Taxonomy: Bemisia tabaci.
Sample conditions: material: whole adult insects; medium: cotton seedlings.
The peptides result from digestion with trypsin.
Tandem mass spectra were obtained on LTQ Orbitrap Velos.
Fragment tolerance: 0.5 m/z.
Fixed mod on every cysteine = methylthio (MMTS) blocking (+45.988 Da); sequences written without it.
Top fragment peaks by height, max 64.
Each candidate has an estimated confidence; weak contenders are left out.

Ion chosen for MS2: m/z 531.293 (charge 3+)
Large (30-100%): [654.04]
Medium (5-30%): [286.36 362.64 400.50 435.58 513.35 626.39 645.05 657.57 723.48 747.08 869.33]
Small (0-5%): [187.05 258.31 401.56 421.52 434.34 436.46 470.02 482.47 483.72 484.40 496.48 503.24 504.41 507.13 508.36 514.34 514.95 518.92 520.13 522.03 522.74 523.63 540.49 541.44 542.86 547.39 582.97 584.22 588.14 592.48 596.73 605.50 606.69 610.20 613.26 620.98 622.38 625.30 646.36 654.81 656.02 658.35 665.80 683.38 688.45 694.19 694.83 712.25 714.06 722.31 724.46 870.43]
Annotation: a2 (258.31); b2 (286.36); y7++ (362.64); y4 (400.50); y4 M+1 (401.56); b8++ (483.72); y5 (513.35); y5 M+1 (514.34); b9++ (540.49); y6 (626.39); y12-H2O++ or b11++ (645.05); y12++ (654.04); b12++ (694.83); y7 or b13++ (723.48); y13++ (747.08); b7 (869.33)
Candidate sequences:
1) VWPHSDFPLIPVGK, 99%
Intensity explained: 63% | Backbone bonds with an ion: 7 of 13 | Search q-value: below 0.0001 | Residues the ladder does not order: P3-F7, P11-V12, G13-K14